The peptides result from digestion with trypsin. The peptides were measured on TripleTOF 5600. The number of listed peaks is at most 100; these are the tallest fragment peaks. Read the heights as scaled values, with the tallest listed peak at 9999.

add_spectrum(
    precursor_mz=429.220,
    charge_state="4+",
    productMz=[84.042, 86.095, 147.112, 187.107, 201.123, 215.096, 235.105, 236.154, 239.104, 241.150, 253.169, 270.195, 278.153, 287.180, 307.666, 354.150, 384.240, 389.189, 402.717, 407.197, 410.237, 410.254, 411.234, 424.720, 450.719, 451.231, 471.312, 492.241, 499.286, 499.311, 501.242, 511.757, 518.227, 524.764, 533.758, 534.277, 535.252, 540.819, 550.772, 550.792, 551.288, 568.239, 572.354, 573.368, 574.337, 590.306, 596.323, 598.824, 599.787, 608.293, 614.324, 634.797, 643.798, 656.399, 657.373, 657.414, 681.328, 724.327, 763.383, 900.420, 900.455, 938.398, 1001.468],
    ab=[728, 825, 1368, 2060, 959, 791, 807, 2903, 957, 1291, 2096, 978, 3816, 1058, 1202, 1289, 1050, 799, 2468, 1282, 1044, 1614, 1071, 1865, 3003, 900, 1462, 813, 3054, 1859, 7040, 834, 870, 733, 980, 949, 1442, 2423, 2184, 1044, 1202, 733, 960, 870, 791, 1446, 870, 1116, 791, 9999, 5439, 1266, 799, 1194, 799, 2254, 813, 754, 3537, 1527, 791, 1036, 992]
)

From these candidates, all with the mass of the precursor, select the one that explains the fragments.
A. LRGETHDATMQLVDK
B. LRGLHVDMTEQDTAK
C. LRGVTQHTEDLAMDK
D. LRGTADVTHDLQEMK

Answer: D, LRGTADVTHDLQEMK.

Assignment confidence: near certain
Labelled peaks:
| m/z | ion |
|---|---|
| 86.095 | immonium L/I |
| 147.112 | y1 |
| 201.123 | VT internal |
| 241.150 | b5-18^2 |
| 253.169 | b2-17 |
| 270.195 | b2 |
| 278.153 | y2 |
| 307.666 | b6^2 |
| 389.189 | y3-18 |
| 407.197 | y3 |
| 410.254 | b4-18 |
| 411.234 | b4-17 |
| 424.720 | p-18^4 |
| 450.719 | y7^2 |
| 492.241 | y8-18^2 |
| 501.242 | y8^2 |
| 518.227 | y4-17 |
| 524.764 | b10-18^2 |
| 533.758 | b10^2 |
| 535.252 | y4 |
| 550.772 | y9^2 |
| 590.306 | b11^2 |
| 596.323 | b6-18 |
| 608.293 | y10^2 |
| 614.324 | b6 |
| 634.797 | y11-18^2 |
| 643.798 | y11^2 |
| 900.420 | y7 |
| 1001.468 | y8 |